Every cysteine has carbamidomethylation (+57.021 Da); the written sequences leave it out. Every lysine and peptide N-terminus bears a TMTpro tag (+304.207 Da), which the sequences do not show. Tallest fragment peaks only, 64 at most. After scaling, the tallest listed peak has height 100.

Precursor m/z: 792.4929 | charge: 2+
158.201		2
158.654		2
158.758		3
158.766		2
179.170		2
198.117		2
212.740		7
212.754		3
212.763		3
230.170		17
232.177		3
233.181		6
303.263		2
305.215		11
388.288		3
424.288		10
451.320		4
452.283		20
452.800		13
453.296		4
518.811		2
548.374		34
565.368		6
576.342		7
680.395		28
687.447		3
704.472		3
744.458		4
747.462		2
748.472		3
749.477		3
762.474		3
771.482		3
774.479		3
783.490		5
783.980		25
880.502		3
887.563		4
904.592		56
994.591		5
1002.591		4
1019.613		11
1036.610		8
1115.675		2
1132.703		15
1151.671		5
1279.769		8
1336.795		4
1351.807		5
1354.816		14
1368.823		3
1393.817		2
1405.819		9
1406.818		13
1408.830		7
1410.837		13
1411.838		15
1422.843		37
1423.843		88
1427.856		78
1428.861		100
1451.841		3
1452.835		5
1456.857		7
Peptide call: FLDISRPK - 0.99
Molecular formula: C61[13C]14H124N14[15N]4O18 | Calculated monoisotopic mass: 1582.9692 Da | Mass error: +1.3 ppm | Intensity explained: 34% | Backbone bonds with an ion: 6 of 7 | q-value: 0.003 | Protein match: DNA damage-binding protein 1 (DDB1, Q16531) | Position in protein: 1097-1104 | Organism: Homo sapiens
Annotated peaks:
m/z 451.320: y1
m/z 548.374: y2
m/z 704.472: y3
m/z 904.592: y5
m/z 452.800: y5(2+)
m/z 1019.613: y6
m/z 1132.703: y7
m/z 452.283: b1
m/z 565.368: b2
m/z 680.395: b3
m/z 1036.610: b6
m/z 518.811: b6(2+)
m/z 687.447: y3-17
m/z 774.479: y4-17
m/z 887.563: y5-17
m/z 1002.591: y6-17
m/z 424.288: a1
m/z 783.490: precursor-18(2+)
m/z 783.980: precursor-17(2+)
m/z 305.215: cleaved tag

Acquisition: Biological source: Homo sapiens. Proteins were subjected to digestion with trypsin. Acquisition details: instrument Q Exactive HF, fragmentation HCD.